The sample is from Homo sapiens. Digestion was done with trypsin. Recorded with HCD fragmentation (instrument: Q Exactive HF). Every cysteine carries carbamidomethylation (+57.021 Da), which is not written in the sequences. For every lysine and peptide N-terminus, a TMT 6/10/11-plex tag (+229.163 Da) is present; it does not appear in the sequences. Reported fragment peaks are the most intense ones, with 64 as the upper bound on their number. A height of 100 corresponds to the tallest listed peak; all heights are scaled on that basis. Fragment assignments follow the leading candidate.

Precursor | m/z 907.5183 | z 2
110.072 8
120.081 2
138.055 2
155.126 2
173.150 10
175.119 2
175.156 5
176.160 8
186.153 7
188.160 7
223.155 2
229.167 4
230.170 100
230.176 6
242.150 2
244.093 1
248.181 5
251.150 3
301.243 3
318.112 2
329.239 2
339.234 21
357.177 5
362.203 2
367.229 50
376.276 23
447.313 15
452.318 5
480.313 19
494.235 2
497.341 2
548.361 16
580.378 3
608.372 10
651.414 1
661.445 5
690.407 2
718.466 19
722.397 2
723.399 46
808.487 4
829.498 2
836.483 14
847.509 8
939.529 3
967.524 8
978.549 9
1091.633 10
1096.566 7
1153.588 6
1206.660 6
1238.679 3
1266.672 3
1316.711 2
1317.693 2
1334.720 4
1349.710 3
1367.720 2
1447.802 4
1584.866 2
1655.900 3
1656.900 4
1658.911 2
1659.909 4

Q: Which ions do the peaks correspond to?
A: immonium H 110.072, intact tag 230.170, int LQ 242.150, int QD 244.093, int MEG 318.112, a1+ 339.234, int LQD 357.177, b1+ 367.229, y1+ 376.276, y2+ 447.313, a2+ 452.318, b2+ 480.313, y3+ 548.361, a3+ 580.378, b3+ 608.372, y4+ 661.445, y5+ 718.466, b4+ 723.399, a5+ 808.487, y6-H2O+ 829.498, b5+ 836.483, y6+ 847.509, a6+ 939.529, b6+ 967.524, y7+ 978.549, y8+ 1091.633, b7+ 1096.566, b8+ 1153.588, y9+ 1206.660, a9+ 1238.679, b9+ 1266.672, y10-H2O+ 1316.711, y10-NH3+ 1317.693, y10+ 1334.720, b10-H2O+ 1349.710, b10+ 1367.720, y11+ 1447.802

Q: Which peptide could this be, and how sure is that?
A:
1. HLQDLMEGLTAK: 99%